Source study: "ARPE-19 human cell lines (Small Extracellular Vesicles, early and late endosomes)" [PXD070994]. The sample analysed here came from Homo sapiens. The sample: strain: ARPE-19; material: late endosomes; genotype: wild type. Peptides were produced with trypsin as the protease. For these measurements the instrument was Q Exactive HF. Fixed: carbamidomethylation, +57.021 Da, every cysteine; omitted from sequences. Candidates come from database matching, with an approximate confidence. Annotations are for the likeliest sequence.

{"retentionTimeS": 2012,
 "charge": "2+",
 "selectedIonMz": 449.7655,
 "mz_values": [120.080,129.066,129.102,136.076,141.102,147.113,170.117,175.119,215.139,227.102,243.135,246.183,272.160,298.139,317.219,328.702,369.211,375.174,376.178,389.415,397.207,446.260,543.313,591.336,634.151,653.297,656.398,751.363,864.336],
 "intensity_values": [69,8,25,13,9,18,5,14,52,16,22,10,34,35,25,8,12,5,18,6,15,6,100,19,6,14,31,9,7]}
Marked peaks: y1 +K 147.113; y2 +V 246.183; y3 +A 317.219; y4 +E 446.260; y5 +P 543.313; y5²⁺ 272.160; y6 +L 656.398; y6²⁺ 328.702; b2 +EI 243.135; y1-H2O 129.102; a2 215.139; internal-PE 227.102; internal-PEA 298.139; internal-PEAV 397.207
Candidate: EILPEAVK
Conf.: confident
Runners-up: n/a
Chemical formula: C41H71N9O13 | Theoretical neutral mass: 897.5171 Da | Mass error: -0.8 ppm | Share of listed intensity explained: 65% | Bond coverage: 6 of 7 | Protein match: Myelin regulatory factor (MYRF, Q9Y2G1) | Residues: 643-650 | Precursor neutral mass: 897.516 Da | Order not fixed by the main ion series: E1-I2